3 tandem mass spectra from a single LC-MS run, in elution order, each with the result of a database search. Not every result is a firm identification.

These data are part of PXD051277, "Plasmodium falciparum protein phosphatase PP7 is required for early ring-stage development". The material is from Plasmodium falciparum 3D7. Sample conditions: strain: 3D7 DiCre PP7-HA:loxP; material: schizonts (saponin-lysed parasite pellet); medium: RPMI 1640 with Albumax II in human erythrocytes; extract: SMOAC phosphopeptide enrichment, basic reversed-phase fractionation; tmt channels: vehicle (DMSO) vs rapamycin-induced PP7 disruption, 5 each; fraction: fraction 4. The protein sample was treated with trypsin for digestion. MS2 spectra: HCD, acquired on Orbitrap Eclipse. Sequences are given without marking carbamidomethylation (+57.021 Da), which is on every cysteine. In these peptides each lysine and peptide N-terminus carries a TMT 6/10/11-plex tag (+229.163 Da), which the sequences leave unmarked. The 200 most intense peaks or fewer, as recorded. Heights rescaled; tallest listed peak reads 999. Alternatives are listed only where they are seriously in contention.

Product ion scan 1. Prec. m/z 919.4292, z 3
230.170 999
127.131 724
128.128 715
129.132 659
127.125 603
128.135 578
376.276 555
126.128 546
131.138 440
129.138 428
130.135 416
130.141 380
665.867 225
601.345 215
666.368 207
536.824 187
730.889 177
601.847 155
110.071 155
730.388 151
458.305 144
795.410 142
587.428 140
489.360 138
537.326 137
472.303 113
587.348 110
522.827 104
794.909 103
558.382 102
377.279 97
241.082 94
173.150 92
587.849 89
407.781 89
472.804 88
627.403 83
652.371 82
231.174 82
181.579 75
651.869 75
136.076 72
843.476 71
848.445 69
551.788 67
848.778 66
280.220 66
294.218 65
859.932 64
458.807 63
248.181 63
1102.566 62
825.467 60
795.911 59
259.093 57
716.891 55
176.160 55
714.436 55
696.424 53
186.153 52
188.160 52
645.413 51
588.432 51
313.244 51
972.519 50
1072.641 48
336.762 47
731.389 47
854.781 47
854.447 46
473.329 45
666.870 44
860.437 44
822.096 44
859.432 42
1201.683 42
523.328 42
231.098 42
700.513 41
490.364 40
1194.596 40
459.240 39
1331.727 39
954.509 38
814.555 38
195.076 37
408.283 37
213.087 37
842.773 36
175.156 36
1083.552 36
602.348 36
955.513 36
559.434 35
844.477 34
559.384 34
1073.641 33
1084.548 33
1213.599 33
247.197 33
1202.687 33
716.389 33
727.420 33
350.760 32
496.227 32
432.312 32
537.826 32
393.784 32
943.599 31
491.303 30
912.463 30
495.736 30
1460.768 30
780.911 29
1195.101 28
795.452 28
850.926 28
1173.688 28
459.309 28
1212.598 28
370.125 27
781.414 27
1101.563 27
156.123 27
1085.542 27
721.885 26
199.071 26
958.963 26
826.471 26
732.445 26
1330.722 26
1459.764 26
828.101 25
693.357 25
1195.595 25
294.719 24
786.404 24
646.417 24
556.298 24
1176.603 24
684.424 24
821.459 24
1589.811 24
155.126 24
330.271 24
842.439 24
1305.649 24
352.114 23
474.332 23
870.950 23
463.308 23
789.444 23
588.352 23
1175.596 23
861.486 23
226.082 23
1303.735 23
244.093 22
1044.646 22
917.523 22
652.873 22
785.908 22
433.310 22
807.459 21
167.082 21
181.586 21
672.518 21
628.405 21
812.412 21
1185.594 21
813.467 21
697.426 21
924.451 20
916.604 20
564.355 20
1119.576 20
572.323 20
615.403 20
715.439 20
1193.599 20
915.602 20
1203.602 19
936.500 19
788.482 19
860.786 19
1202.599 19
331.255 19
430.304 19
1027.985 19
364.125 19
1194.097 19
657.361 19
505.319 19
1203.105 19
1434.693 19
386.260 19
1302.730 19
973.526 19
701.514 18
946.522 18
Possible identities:
1. KINEEEEEEEES(ph)SS(ph)LK | 0.80
2. KINEEEEEEEES(ph)S(ph)SLK | 0.15
The doubt is over which residue is modified.
Interpreted peaks for the leading candidate: 126.128: reporter ion; 127.125: reporter ion; 127.131: reporter ion; 128.128: reporter ion; 128.135: reporter ion; 129.132: reporter ion; 129.138: reporter ion; 130.135: reporter ion; 130.141: reporter ion; 131.138: reporter ion; 230.170: cleaved tag; 231.174: cleaved tag M+1; 294.218: b1++; 294.719: b1++ M+1; 350.760: b2++; 376.276: y1; 377.279: y1 M+1; 407.781: b3++; 408.283: b3++ M+1; 472.303: b4++; 472.804: b4++ M+1; 489.360: y2; 490.364: y2 M+1; 536.824: b5++; 537.326: b5++ M+1; 537.826: b5++ M+2; 558.382: y3-H3PO4; 559.384: y3-H3PO4 M+1; 559.434: a1; 587.428: b1; 588.432: b1 M+1; 601.345: b6++; 601.847: b6++ M+1; 602.348: b6++ M+2; 645.413: y4-H3PO4; 646.417: y4-H3PO4 M+1; 665.867: b7++; 666.368: b7++ M+1; 666.870: b7++ M+2; 672.518: a2; 700.513: b2; 701.514: b2 M+1; 730.388: b8++; 730.889: b8++ M+1; 731.389: b8++ M+2; 785.908: b9-H2O++; 786.404: b9-H2O++ M+1; 794.909: b9++; 795.410: b9++ M+1; 795.911: b9++ M+2; 812.412: y5-H3PO4; 814.555: b3; 859.432: b10++; 859.932: b10++ M+1; 860.437: b10++ M+2; 915.602: a4; 916.604: a4 M+1; 943.599: b4; 1044.646: a5; 1072.641: b5; 1073.641: b5 M+1; 1173.688: a6; 1201.683: b6; 1202.687: b6 M+1; 1302.730: a7; 1303.735: a7 M+1; 1330.722: b7; 1331.727: b7 M+1; 1459.764: b8; 1460.768: b8 M+1

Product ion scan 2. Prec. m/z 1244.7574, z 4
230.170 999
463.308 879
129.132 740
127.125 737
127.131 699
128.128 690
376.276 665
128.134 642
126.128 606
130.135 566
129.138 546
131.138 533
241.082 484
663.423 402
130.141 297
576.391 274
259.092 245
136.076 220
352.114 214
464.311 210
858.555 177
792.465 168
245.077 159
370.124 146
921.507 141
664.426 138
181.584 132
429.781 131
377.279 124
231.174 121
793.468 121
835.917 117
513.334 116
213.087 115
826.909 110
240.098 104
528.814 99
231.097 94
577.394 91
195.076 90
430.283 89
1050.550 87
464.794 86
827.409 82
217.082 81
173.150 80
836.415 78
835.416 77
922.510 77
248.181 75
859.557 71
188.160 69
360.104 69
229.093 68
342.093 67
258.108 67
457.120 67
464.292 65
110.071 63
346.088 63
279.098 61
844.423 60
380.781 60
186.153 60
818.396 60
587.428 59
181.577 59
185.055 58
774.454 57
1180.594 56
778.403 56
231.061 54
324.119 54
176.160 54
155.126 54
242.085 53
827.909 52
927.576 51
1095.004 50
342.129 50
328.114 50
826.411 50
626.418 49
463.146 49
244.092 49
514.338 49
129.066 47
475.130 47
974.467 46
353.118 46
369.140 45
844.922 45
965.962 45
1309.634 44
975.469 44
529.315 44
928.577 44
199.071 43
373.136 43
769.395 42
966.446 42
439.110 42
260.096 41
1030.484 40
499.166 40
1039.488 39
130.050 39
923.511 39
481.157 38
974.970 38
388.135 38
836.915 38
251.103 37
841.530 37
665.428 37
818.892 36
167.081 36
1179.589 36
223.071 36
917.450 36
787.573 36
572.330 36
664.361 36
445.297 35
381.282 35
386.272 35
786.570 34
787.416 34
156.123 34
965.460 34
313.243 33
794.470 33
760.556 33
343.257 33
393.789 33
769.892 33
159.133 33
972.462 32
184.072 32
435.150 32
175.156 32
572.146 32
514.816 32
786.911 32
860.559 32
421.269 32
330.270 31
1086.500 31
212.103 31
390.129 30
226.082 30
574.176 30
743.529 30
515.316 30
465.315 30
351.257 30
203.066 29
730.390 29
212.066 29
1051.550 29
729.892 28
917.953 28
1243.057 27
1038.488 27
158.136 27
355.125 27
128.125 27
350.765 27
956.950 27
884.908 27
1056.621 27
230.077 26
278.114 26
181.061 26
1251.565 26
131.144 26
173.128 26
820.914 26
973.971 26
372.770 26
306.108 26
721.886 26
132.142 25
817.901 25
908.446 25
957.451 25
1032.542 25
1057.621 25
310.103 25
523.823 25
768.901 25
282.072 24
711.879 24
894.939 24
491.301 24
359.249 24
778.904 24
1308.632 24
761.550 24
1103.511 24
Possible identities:
1. KRDS(ph)ESSNNNDY(ph)NEEYDEDDDEQEEEEEEESLSK | 0.55
2. KRDS(ph)ESSNNNDYNEEY(ph)DEDDDEQEEEEEEESLSK | 0.30
3. anything else | 0.15
The doubt is over which residue is modified.
Interpreted peaks for the leading candidate: 126.128: reporter ion; 127.125: reporter ion; 127.131: reporter ion; 128.125: reporter ion; 128.128: reporter ion; 128.134: reporter ion; 129.132: reporter ion; 129.138: reporter ion; 130.135: reporter ion; 130.141: reporter ion; 131.138: reporter ion; 131.144: reporter ion; 132.142: reporter ion M+1; 136.076: imm. Y; 230.170: cleaved tag; 231.174: cleaved tag M+1; 342.093: DED-H2O internal; 346.088: DDD internal; 355.125: NEE-H2O internal; 359.249: y1-NH3; 360.104: DED internal; 370.124: EEE-H2O internal; 373.136: NEE internal; 376.276: y1; 377.279: y1 M+1; 388.135: EEE internal; 421.269: b3-NH3++; 429.781: b3++; 430.283: b3++ M+1; 445.297: y2-H2O; 463.308: y2; 464.292: b4-H3PO4++; 464.311: y2 M+1; 465.315: y2 M+2; 475.130: DEDD internal; 528.814: b5-H3PO4++; 529.315: b5-H3PO4++ M+1; 572.330: b6-H3PO4++; 576.391: y3; 577.394: y3 M+1; 587.428: b1; 663.423: y4; 664.426: y4 M+1; 665.428: y4 M+2; 729.892: b9-H3PO4++; 730.390: b9-H3PO4++ M+1; 743.529: b2; 774.454: y5-H2O; 792.465: y5; 793.468: y5 M+1; 794.470: y5 M+2; 841.530: b3-NH3; 844.423: b11-H3PO4++; 844.922: b11-H3PO4++ M+1; 858.555: b3; 859.557: b3 M+1; 860.559: b3 M+2; 921.507: y6; 922.510: y6 M+1; 923.511: y6 M+2; 927.576: b4-H3PO4; 928.577: b4-H3PO4 M+1; 1032.542: y7-H2O; 1050.550: y7; 1051.550: y7 M+1; 1056.621: b5-H3PO4; 1057.621: b5-H3PO4 M+1; 1179.589: y8; 1308.632: y9

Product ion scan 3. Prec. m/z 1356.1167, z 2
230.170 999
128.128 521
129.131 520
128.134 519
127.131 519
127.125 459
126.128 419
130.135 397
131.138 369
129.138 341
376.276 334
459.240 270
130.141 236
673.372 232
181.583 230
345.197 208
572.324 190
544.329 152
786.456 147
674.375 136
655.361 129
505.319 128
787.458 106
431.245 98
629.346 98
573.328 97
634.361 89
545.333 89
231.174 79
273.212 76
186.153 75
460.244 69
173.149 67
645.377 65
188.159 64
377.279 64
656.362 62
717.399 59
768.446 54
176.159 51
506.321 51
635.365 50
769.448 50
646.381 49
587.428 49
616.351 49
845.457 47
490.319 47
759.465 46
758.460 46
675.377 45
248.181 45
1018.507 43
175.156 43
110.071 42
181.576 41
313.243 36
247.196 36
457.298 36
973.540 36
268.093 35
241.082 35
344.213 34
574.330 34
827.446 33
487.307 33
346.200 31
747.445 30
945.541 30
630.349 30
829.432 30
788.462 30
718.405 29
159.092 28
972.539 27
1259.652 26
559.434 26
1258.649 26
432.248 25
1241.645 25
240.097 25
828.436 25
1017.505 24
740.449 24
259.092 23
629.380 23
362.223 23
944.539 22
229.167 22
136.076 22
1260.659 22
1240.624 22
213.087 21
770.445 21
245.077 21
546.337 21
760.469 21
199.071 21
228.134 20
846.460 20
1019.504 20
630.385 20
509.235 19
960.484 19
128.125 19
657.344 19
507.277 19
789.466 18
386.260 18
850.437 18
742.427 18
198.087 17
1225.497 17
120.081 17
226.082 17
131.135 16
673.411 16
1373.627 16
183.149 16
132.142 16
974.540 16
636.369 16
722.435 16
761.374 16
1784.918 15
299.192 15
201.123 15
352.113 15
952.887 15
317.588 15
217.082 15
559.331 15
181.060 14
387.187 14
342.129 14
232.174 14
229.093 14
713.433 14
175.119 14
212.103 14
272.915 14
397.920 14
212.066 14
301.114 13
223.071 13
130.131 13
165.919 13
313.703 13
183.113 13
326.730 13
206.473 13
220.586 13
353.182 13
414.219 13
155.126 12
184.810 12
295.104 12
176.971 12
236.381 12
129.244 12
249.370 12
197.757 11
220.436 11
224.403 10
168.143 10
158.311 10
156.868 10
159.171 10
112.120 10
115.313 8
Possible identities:
1. DNLTLWT(ph)SDLQGDQT(ph)EEK | 0.50
2. DNLTLWTS(ph)DLQGDQT(ph)EEK | 0.45
The doubt is over which residue is modified.
Interpreted peaks for the leading candidate: 126.128: reporter ion; 127.125: reporter ion; 127.131: reporter ion; 128.125: reporter ion; 128.128: reporter ion; 128.134: reporter ion; 129.131: reporter ion; 129.138: reporter ion; 130.131: reporter ion; 130.135: reporter ion; 130.141: reporter ion; 131.135: reporter ion; 131.138: reporter ion; 132.142: reporter ion M+1; 159.092: imm. W; 228.134: NL internal; 230.170: cleaved tag; 231.174: cleaved tag M+1; 232.174: cleaved tag M+2; 241.082: EE-H2O internal; 259.092: EE internal; 301.114: QGD internal; 345.197: b1; 346.200: b1 M+1; 376.276: y1; 377.279: y1 M+1; 431.245: a2; 432.248: a2 M+1; 459.240: b2; 460.244: b2 M+1; 487.307: y2-H2O; 505.319: y2; 506.321: y2 M+1; 544.329: a3; 545.333: a3 M+1; 546.337: a3 M+2; 572.324: b3; 573.328: b3 M+1; 574.330: b3 M+2; 616.351: y3-H2O; 634.361: y3; 635.365: y3 M+1; 636.369: y3 M+2; 645.377: a4; 646.381: a4 M+1; 655.361: b4-H2O; 656.362: b4-H2O M+1; 673.372: b4; 674.375: b4 M+1; 675.377: b4 M+2; 717.399: y4-H3PO4; 718.405: y4-H3PO4 M+1; 758.460: a5; 768.446: b5-H2O; 769.448: b5-H2O M+1; 770.445: b5-H2O M+2; 786.456: b5; 787.458: b5 M+1; 788.462: b5 M+2; 789.466: b5 M+3; 845.457: y5-H3PO4; 846.460: y5-H3PO4 M+1; 944.539: a6; 960.484: y6-H3PO4; 972.539: b6; 1017.505: y7-H3PO4; 1258.649: y9-H3PO4; 1259.652: y9-H3PO4 M+1; 1260.659: y9-H3PO4 M+2